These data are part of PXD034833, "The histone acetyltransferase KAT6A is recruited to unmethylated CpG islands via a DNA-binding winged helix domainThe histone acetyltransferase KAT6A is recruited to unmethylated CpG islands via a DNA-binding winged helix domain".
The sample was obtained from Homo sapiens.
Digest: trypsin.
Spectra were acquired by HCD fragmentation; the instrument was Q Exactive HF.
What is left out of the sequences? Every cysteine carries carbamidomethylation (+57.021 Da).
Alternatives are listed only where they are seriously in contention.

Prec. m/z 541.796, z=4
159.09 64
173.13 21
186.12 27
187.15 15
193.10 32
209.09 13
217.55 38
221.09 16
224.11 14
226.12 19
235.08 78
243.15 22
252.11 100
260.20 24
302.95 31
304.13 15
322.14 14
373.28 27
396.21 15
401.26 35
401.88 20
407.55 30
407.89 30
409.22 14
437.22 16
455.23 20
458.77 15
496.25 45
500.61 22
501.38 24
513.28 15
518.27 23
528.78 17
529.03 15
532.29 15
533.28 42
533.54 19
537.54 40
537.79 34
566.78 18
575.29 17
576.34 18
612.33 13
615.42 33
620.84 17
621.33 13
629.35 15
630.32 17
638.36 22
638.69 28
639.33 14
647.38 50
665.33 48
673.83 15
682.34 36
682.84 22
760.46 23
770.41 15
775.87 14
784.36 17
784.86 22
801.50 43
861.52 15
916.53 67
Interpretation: NHGKLDNKQNVDWNKLIK
Match confidence: 99%
Calculated mass: 2163.1549 Da
Taxon: Homo sapiens
Measured neutral mass: 2163.155 Da
Order taken from the database: G3-K4, L5-D6, N7-K8, I17-K18
Annotation:
159.09 64 W immonium
173.13 21 ?
186.12 27 int. GK
187.15 15 y3^2
193.10 32 ?
209.09 13 ?
217.55 38 ?
221.09 16 ?
224.11 14 a2
226.12 19 ?
235.08 78 b2-NH3
243.15 22 int. NK
252.11 100 b2
260.20 24 y2
302.95 31 ?
304.13 15 ?
322.14 14 ?
373.28 27 y3
396.21 15 ?
401.26 35 y6^2
401.88 20 ?
407.55 30 ?
407.89 30 ?
409.22 14 ?
437.22 16 b4
455.23 20 b12^3
458.77 15 y7^2
496.25 45 ?
500.61 22 y12^3
501.38 24 y4
513.28 15 y17^4
518.27 23 b9^2
528.78 17 ?
529.03 15 ?
532.29 15 b5-H2O
533.28 42 b5-NH3
533.54 19 ?
537.54 40 parent-NH3^4
537.79 34 parent-NH3^4+i
566.78 18 b10-NH3^2
575.29 17 b10^2
576.34 18 ?
612.33 13 ?
615.42 33 y5
620.84 17 y10-NH3^2
621.33 13 ?
629.35 15 y10^2
630.32 17 ?
638.36 22 y16^3
638.69 28 y16^3+i
639.33 14 ?
647.38 50 ?
665.33 48 b6
673.83 15 b12-NH3^2
682.34 36 b12^2
682.84 22 ?
760.46 23 ?
770.41 15 ?
775.87 14 ?
784.36 17 ?
784.86 22 ?
801.50 43 y6
861.52 15 ?
916.53 67 y7